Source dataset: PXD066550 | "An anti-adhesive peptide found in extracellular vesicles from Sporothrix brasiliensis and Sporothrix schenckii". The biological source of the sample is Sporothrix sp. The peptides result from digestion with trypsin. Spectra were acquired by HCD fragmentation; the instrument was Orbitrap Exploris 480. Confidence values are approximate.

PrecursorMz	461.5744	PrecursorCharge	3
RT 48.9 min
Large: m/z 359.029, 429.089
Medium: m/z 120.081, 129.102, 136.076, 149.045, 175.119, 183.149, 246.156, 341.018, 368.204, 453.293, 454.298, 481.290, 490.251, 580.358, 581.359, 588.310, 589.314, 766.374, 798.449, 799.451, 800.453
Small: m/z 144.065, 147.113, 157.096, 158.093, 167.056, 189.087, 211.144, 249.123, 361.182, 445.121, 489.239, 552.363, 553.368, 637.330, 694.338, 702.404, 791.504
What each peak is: 120.08: immonium F, 136.08: immonium Y, 158.09: y1-NH3, 175.12: y1, 189.09: a2, 246.16: y2, 489.24: y4-NH3
Putative peptide: DTSALFNKYPAR 60%